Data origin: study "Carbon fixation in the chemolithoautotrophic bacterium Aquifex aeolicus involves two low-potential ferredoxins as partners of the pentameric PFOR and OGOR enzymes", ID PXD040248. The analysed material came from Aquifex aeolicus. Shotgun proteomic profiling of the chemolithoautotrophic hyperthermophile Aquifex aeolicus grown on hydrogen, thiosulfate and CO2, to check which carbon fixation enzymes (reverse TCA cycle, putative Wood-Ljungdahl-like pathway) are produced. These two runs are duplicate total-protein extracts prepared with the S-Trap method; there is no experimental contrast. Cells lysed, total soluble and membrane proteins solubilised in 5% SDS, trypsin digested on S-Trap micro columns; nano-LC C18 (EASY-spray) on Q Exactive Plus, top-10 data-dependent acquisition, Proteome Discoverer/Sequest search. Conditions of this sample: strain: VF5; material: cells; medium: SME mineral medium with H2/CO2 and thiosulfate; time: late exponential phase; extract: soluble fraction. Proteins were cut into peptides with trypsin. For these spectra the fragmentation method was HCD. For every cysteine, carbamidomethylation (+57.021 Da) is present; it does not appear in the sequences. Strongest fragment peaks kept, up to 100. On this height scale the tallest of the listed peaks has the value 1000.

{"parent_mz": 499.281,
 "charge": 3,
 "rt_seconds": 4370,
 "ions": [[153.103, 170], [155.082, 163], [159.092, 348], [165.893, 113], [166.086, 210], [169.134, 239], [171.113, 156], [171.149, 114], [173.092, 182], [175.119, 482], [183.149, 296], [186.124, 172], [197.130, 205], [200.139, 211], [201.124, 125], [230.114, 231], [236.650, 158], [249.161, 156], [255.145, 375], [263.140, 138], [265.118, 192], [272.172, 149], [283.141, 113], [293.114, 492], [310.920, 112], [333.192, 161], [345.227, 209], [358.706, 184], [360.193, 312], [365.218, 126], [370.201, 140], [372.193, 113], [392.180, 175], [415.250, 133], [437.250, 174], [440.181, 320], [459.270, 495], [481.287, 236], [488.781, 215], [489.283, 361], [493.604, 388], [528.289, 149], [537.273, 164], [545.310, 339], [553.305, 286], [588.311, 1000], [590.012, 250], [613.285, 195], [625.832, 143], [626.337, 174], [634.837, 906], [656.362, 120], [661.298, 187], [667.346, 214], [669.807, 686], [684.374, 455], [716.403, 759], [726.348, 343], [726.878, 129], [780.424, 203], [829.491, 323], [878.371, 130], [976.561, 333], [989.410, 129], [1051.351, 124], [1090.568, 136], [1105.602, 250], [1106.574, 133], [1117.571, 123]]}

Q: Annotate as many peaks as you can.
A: 171.11 (int(GI)); 175.12 (y(1)); 263.14 (int(VY)); 265.12 (int(YE-CO)); 293.11 (int(YE)); 345.23 (y(3)); 358.71 (y(6)^2); 392.18 (int(VYE)); 415.25 (y(7)^2); 440.18 (int(YEF)); 459.27 (y(4)); 488.78 (y(8)^2); 493.60 (precursor-NH3^3); 553.31 (y(9)^2); 588.31 (y(5)); 625.83 (y(10)-H2O^2); 626.34 (y(10)-H2O^2 isotope); 634.84 (y(10)^2); 667.35 (b(5)); 684.37 (y(11)^2); 716.40 (y(6)); 780.42 (b(6)); 829.49 (y(7)); 976.56 (y(8)); 1105.60 (y(9))

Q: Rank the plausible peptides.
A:
1. KVYEFLKENGIR [0.99]

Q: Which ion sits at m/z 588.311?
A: mz=588.311; ion=y(5); description=the last 5 residues (ENGIR), charge 1+